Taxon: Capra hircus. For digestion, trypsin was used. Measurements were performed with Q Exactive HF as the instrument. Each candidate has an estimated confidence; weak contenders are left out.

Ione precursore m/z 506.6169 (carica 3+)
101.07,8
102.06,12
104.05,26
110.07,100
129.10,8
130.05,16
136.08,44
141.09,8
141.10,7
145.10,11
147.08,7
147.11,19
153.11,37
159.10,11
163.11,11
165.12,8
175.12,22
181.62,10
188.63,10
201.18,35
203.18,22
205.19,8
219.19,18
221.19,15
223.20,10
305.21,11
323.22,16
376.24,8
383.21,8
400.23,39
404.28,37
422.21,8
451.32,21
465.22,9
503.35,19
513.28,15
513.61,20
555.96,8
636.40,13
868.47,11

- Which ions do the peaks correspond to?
  101.07 (imm. Q); 110.07 (imm. H); 136.08 (imm. Y); 175.12 (y(1)); 305.21 (cleaved tag); 383.21 (y(6)++); 400.23 (y(3)); 404.28 (b(1)); 503.35 (b(2)); 868.47 (b(5))

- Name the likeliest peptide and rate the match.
  [iTRAQ8plex]-VVYSDLHPQR, 0.99

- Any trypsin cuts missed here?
  Missed cleavages: none.

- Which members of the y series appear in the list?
  y1, y3 and y6.

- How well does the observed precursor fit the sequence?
  Theory gives m/z 506.6174; the error is then -1.1 ppm.

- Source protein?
  Hyccin PI4KA lipid kinase complex subunit 2 (HYCC2, A0A8C2NNM3), residues 160 to 169 (shared; other genes: 1).